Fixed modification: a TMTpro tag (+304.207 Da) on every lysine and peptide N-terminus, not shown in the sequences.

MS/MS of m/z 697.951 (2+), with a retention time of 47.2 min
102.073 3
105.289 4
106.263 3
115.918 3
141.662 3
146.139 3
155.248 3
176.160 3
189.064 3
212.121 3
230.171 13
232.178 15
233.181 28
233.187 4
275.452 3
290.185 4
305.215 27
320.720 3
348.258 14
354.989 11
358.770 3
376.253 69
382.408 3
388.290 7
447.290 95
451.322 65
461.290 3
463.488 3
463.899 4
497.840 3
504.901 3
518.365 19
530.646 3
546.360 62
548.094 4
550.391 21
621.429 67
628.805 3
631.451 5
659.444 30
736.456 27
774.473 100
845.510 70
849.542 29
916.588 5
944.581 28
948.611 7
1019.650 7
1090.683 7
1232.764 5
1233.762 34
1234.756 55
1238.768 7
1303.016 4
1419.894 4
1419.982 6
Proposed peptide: AAVLDAVK 0.99
PTMs: only the fixed ones; Bonds covered: 7 of 7; Protein: Collagen alpha-3(VI) chain (Col6a3, E9PWQ3); Organism: Mus musculus; Measured neutral mass: 1393.887 Da; Residues the ladder does not order: none
Ion assignments:
  305.215 cleaved tag
  348.258 a1+
  376.253 b1+
  447.290 b2+
  451.322 y1+
  518.365 a3+
  546.360 b3+
  550.391 y2+
  621.429 y3+
  631.451 a4+
  659.444 b4+
  736.456 y4+
  774.473 b5+
  845.510 b6+
  849.542 y5+
  916.588 a7+
  944.581 b7+
  948.611 y6+
  1019.650 y7+

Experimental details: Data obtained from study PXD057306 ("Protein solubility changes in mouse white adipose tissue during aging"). This sample is of Mus musculus origin. Tissue fractions run on short SDS gels, in-gel trypsin digestion, 18-plex TMT labeling, pooling, basic pH reverse phase fractionation; nano C18 90 min gradient, Q Exactive HF data-dependent HCD MS/MS. The sample: run type: fraction series; material: white adipose tissue; fraction: basic pH reverse phase fraction 34. Protease for the digest: trypsin. Instrument: Q Exactive HF; fragmentation: HCD.